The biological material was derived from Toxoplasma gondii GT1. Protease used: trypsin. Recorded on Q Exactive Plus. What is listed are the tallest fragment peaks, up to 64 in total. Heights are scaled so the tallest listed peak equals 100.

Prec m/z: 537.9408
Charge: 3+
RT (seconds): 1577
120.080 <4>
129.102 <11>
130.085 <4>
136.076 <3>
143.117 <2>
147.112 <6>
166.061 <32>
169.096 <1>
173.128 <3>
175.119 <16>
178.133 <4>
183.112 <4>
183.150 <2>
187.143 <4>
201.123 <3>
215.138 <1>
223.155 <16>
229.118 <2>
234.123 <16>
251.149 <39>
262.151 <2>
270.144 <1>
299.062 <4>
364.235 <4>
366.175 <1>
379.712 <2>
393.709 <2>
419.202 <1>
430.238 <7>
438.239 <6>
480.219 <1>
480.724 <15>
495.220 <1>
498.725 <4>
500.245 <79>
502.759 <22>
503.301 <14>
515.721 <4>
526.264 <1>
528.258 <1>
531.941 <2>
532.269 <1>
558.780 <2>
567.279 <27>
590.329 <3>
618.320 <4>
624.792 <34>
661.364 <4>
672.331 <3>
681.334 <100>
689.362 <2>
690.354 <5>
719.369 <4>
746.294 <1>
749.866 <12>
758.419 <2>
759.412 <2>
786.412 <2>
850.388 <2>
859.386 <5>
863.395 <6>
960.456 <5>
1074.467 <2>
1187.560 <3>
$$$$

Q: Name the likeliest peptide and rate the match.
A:
- IHLDEERTDSQIR, firm

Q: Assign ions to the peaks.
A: 175.119 is y1+ | 618.320 is y5+ | 719.369 is y6+ | 438.239 is y7++ | 502.759 is y8++ | 567.279 is y9++ | 624.792 is y10++ | 681.334 is y11++ | 749.866 is y12++ | 500.245 is y12+++ | 251.149 is b2+ | 364.235 is b3+ | 672.331 is y11-H2O++ | 223.155 is a2+ | 531.941 is precursor-H2O+++ | 532.269 is precursor-NH3+++ | 201.123 is internal LD-CO | 229.118 is internal LD | 366.175 is internal HLD | 495.220 is internal HLDE